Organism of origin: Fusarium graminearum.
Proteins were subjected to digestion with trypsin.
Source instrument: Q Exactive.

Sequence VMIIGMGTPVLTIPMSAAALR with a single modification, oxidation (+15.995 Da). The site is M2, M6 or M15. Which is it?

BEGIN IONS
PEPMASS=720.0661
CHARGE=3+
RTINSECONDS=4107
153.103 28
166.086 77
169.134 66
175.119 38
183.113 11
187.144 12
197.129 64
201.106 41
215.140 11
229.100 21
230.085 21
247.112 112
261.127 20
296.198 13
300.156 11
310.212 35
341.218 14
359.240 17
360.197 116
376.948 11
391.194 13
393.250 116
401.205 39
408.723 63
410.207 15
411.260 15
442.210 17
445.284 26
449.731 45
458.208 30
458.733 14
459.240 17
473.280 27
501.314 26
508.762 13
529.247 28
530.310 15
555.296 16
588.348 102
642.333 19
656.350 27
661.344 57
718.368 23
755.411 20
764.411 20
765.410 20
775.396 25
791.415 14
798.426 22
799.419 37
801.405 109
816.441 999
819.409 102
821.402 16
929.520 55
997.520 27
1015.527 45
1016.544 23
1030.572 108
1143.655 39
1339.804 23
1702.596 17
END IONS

The modification is located at M2, i.e. VM(ox)IIGMGTPVLTIPMSAAALR. The ion evidence from b2 at 247.112, b4 at 473.280 and b5 at 530.310 matches a modified M2 and not a modification on M6. When tested against b2 at 247.112, b3 at 360.197 and y8 at 816.441, the placement at M2 holds and the placement at M15 does not.

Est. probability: 0.99
Peak identities: {"169.134": "internal PV-28", "175.119": "y1", "183.113": "b2-64", "187.144": "internal LT-28", "197.129": "internal PV", "215.140": "internal LT", "229.100": "b2-18", "247.112": "b2", "261.127": "internal M(ox)I", "296.198": "b3-64", "310.212": "internal PVL", "359.240": "y3", "360.197": "b3", "408.723": "y8^2+", "411.260": "internal TPVL", "445.284": "a4", "458.208": "internal PMSAA", "473.280": "b4", "501.314": "y5", "529.247": "internal PMSAAA", "530.310": "b5", "588.348": "y6", "661.344": "b6", "718.368": "b7", "755.411": "b8-64", "791.415": "a8", "798.426": "y8-18", "799.419": "y8-17", "801.405": "b8-18", "816.441": "y8", "819.409": "b8", "929.520": "y9", "997.520": "b10-18", "1015.527": "b10", "1030.572": "y10", "1143.655": "y11"}